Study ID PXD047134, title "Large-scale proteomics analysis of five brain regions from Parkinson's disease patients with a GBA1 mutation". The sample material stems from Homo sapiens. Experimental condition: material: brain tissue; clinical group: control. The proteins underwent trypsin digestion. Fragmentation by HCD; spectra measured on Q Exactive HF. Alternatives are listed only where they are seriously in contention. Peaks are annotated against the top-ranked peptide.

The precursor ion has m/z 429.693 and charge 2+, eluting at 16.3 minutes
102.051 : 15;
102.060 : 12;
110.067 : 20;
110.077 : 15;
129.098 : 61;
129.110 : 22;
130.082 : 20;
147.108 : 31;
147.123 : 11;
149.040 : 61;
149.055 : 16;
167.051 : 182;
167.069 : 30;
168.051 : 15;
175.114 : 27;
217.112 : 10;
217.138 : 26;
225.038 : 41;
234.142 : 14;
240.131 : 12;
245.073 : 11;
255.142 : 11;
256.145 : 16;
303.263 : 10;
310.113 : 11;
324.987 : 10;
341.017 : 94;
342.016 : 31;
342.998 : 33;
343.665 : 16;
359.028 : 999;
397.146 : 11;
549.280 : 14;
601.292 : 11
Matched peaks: y2 = 234.14, y5 = 549.28, y6(2+) = 343.67, b3 = 310.11, b4 = 397.15
Peptide: DGHSPMSK [probable, 90%]
Formula: C34H55N11O13S; Monoisotopic mass: 857.3702 Da; Explained intensity: 3%; Cleavages seen: 4 of 7; From protein: Microtubule-associated protein 1A (MAP1A, P78559); Location: 2661-2668